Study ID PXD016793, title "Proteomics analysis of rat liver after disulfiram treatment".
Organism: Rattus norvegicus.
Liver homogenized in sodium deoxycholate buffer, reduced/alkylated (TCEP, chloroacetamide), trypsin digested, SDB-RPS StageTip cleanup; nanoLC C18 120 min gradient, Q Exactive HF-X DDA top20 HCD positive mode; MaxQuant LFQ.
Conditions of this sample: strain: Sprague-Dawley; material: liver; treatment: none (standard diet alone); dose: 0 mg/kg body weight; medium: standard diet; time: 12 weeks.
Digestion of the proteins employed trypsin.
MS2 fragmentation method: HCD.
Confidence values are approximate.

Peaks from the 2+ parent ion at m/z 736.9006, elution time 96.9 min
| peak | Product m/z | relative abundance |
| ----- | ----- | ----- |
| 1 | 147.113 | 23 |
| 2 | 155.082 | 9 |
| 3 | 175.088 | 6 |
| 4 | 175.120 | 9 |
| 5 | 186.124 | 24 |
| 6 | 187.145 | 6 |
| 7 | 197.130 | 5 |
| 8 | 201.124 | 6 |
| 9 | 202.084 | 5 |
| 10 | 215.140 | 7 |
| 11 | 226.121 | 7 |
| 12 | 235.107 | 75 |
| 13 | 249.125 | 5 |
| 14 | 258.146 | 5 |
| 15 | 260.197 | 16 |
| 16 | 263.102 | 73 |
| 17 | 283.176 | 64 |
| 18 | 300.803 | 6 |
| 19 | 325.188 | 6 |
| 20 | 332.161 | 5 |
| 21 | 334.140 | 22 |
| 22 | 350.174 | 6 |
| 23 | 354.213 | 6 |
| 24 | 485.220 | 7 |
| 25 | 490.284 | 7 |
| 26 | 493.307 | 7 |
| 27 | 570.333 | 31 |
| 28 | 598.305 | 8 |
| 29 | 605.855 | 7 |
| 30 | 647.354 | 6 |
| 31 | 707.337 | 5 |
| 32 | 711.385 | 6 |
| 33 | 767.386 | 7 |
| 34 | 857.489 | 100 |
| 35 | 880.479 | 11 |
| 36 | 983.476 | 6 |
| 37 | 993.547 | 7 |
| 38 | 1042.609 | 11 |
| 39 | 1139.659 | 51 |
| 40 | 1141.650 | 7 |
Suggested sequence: DFAPGKPLNC[+57.0215]IIK (confidence 99%)
Elemental formula: C67H109N17O18S
Theoretical neutral mass: 1471.7857 Da
Bond coverage: 7 of 12
Organism: Rattus norvegicus
Measured neutral mass: 1471.787 Da
Residues whose order the peaks leave open: D1-F2, G5-K6, P7-L8, N9-I11
Peak annotations: {"147.113": "y(1)", "260.197": "y(2)", "647.354": "y(5)", "857.489": "y(7)", "1042.609": "y(9)", "1139.659": "y(10)", "570.333": "y(10)++", "605.855": "y(11)++", "263.102": "b(2)", "334.140": "b(3)", "235.107": "a(2)", "155.082": "int PG", "186.124": "int GK", "283.176": "int PGK", "325.188": "int PLN", "354.213": "int APGK", "485.220": "int PLNC[+57.0215]", "598.305": "int PLNC[+57.0215]I", "711.385": "int PLNC[+57.0215]II"}